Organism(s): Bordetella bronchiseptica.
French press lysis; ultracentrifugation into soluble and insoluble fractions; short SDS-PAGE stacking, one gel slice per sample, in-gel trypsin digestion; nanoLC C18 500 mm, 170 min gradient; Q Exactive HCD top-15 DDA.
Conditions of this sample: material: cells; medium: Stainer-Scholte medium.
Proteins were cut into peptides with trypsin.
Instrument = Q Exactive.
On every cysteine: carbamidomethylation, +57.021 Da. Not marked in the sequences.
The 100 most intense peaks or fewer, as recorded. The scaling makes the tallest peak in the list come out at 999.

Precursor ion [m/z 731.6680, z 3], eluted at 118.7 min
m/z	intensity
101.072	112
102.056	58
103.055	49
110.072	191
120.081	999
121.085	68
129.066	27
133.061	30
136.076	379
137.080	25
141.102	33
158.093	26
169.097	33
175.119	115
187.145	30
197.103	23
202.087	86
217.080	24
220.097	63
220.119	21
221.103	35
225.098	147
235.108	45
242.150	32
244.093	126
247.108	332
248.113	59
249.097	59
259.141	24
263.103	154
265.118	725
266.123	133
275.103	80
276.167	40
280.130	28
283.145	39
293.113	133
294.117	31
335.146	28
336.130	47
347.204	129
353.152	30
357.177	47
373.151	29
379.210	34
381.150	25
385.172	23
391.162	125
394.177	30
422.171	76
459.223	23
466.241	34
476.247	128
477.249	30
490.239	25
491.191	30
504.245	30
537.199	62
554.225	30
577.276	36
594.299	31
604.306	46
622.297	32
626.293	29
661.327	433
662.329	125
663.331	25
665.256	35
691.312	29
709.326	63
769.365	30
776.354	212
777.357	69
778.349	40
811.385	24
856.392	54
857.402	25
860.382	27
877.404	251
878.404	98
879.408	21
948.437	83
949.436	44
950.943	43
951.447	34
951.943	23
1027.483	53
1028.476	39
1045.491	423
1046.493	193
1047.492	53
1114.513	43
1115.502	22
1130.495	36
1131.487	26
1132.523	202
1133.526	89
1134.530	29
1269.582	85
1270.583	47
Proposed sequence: EYFDQLQHSPATDGQEATR (very high, 99%)
Calculated mass: 2191.9770 Da
Mass error: +2.3 ppm
Matched intensity: 84%
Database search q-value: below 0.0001
Protein match: oxoglutarate dehydrogenase (succinyl-transferring) (sucA, A0ABR4RIU2)
Measured neutral mass: 2191.982 Da
Order not fixed by the main ion series: E1-Y2, F3-Q7
Fragment matches: {"175.119": "y1 +R", "276.167": "y2 +T", "347.204": "y3 +A", "476.247": "y4 +E", "604.306": "y5 +Q", "661.327": "y6 +G", "776.354": "y7 +D", "877.404": "y8 +T", "948.437": "y9 +A", "1045.491": "y10 +P", "1132.523": "y11 +S", "1269.582": "y12 +H", "950.943": "y17 2+", "293.113": "b2 +EY", "709.326": "b12 2+", "158.093": "y1-NH3", "259.141": "y2-NH3", "459.223": "y4-NH3", "860.382": "y8-NH3", "1027.483": "y10-H2O", "1114.513": "y11-H2O", "1115.502": "y11-NH3", "626.293": "y12-H2O 2+", "811.385": "y15-NH3 2+", "275.103": "b2-H2O", "422.171": "b3-H2O", "537.199": "b4-H2O", "665.256": "b5-H2O", "778.349": "b6-H2O", "1130.495": "b9-H2O", "102.056": "a1", "265.118": "a2", "141.102": "int. PA-CO", "169.097": "int. PA", "197.103": "int. HS-CO", "217.080": "int. TD", "225.098": "int. HS", "235.108": "int. FD-CO", "242.150": "int. QL", "244.093": "int. DQ", "263.103": "int. FD", "266.123": "int. QH", "357.177": "int. DQL", "379.210": "int. LQH", "385.172": "int. PATD", "391.162": "int. FDQ", "466.241": "int. LQHS", "504.245": "int. FDQL", "554.225": "int. YFDQ", "101.072": "imm Q", "110.072": "imm H", "120.081": "imm F", "136.076": "imm Y", "121.085": "imm F isotope", "137.080": "imm Y isotope", "294.117": "b2 isotope", "477.249": "y4 isotope", "662.329": "y6 isotope", "663.331": "y6 2nd isotope", "777.357": "y7 isotope", "878.404": "y8 isotope", "879.408": "y8 2nd isotope", "949.436": "y9 isotope", "951.447": "y17 2+ isotope", "951.943": "y17 2+ 2nd isotope", "1046.493": "y10 isotope", "1047.492": "y10 2nd isotope", "1133.526": "y11 isotope", "1134.530": "y11 2nd isotope", "1270.583": "y12 isotope"}